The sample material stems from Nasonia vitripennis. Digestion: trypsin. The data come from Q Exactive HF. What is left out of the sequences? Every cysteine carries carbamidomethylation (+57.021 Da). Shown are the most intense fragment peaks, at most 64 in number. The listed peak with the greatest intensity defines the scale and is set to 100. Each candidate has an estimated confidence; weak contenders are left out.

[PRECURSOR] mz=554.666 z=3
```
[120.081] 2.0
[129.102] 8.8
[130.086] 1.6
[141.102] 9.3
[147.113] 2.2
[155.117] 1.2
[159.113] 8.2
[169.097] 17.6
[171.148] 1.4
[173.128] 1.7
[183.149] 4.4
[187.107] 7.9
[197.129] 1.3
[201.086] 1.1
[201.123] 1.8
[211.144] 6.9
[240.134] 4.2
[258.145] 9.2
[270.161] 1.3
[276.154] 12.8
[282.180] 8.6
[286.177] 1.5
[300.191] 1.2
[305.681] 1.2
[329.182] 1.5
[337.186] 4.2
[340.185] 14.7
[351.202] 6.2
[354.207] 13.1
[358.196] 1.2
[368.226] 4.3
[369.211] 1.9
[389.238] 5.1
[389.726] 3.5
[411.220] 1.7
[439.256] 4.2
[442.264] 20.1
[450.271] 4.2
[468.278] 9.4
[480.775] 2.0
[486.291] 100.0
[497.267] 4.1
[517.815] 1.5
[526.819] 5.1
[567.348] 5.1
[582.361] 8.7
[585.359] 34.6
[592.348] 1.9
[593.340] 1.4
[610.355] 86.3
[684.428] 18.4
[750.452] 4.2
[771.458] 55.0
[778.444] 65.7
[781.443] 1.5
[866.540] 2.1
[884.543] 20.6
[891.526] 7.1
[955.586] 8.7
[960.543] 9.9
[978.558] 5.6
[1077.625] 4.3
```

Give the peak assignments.
y1 = 147.113, y2 = 276.154, y3 = 389.238, y4 = 486.291, y5 = 585.359, y6 = 684.428, y7 = 771.458, y8 = 884.543, y9 = 955.586, y10++ = 526.819, b3 = 329.182, b4 = 442.264, b5++ = 270.161, b6 = 610.355, b6++ = 305.681, b7++ = 354.207, b8 = 778.444, b8++ = 389.726, b9 = 891.526, b10 = 978.558, b11 = 1077.625, y1-H2O = 129.102, y1-NH3 = 130.086, y2-H2O = 258.145, y4-H2O = 468.278, y5-H2O = 567.348, y8-H2O = 866.540, y10-H2O++ = 517.815, b6-H2O = 592.348, b10-H2O = 960.543, b10-H2O++ = 480.775, a6 = 582.361, a8 = 750.452, PA-CO internal = 141.102, SV-CO internal = 159.113, PA internal = 169.097, LS-CO internal = 173.128, LP-CO internal = 183.149, SV internal = 187.107, VP internal = 197.129, AE internal = 201.086, LS internal = 201.123, LP internal = 211.144, APA internal = 240.134, LPA internal = 282.180, SVV internal = 286.177, LSV internal = 300.191, PAPA internal = 337.186, ELP internal = 340.185, PALS internal = 369.211, AELP internal = 411.220, VPLE internal = 439.256, PAPAL internal = 450.271

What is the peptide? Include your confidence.
KAELPAPALSVVPLEK [confident, 99%]

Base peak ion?
The peak at m/z 486.291 comes from y4, that is, the last 4 residues (PLEK), charge 1+.